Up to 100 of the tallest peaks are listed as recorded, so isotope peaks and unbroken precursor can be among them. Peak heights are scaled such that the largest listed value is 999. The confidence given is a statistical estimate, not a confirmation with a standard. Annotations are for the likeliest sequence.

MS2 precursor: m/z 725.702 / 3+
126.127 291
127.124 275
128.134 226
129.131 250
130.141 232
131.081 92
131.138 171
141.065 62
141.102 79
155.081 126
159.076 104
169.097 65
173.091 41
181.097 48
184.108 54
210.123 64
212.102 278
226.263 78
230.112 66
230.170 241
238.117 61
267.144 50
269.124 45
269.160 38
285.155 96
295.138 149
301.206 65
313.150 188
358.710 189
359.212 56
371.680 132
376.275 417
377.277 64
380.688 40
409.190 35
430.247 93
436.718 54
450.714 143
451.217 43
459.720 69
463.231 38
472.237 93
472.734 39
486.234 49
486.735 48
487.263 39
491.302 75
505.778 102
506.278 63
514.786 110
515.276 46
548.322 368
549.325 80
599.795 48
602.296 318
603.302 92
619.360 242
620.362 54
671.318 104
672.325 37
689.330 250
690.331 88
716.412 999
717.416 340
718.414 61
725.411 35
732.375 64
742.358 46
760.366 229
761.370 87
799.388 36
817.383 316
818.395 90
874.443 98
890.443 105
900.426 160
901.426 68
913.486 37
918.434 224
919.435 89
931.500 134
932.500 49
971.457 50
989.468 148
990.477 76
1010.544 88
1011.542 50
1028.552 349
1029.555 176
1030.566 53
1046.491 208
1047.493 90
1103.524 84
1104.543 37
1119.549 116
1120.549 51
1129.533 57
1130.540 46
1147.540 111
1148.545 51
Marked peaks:
376.275  y1 +K[TMT6plex]
491.302  y2 +D
548.322  y3 +G
619.360  y4 +A
716.412  y5 +P
358.710  y5++
931.500  y8 +GGT
1028.552  y9 +P
514.786  y9++
301.206  b1 +[TMT6plex]-A
430.247  b2 +E
602.296  b4 +GD
689.330  b5 +S
760.366  b6 +A
817.383  b7 +G
918.434  b8 +T
989.468  b9 +A
1046.491  b10 +G
1147.540  b11 +T
913.486  y8-H2O
1010.544  y9-H2O
505.778  y9-H2O++
671.318  b5-H2O
742.358  b6-H2O
900.426  b8-H2O
971.457  b9-H2O
1129.533  b11-H2O
732.375  a6
890.443  a8
1119.549  a11
131.081  int SA-CO
141.065  int SA-H2O
141.102  int PA-CO
155.081  int PG
159.076  int SA
169.097  int PA
173.091  int TA
212.102  int PGG
230.112  int AGT
313.150  int GTPG
230.170  cleaved tag
126.127  reporter ion
127.124  reporter ion
128.134  reporter ion
129.131  reporter ion
130.141  reporter ion
131.138  reporter ion
359.212  y5++ M+1
377.277  y1 M+1
506.278  y9-H2O++ M+1
549.325  y3 M+1
603.302  b4 M+1
620.362  y4 M+1
672.325  b5-H2O M+1
690.331  b5 M+1
717.416  y5 M+1
718.414  y5 M+2
761.370  b6 M+1
901.426  b8-H2O M+1
919.435  b8 M+1
932.500  y8 M+1
990.477  b9 M+1
1011.542  y9-H2O M+1
1029.555  y9 M+1
1030.566  y9 M+2
1047.493  b10 M+1
1120.549  a11 M+1
1130.540  b11-H2O M+1
1148.545  b11 M+1
Putative IDs: {"[TMT6plex]-AEGDSAGTAGTPGGTPAGDK[TMT6plex]": "almost certain, 99%"}
Molecular formula: C84[13C]8H149N23[15N]2O35 | Monoisotopic mass: 2174.0857 Da | Intensity explained: 84% | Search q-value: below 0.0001 | Protein match: SWI/SNF-related matrix-associated actin-dependent regulator of chromatin subfamily D member 2 (SMARCD2, Q92925) | Position in protein: 207-226 | Organism: Homo sapiens | Precursor neutral mass: 2174.084 Da

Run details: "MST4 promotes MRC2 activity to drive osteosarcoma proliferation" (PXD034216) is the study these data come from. The material is from Homo sapiens. Sample details: strain: SaOS-2; material: osteosarcoma cells; tmt mix: MST4 overexpression and empty vector control, three replicates each. For digestion, trypsin was used. Instrument: Orbitrap Fusion (fragmentation by HCD).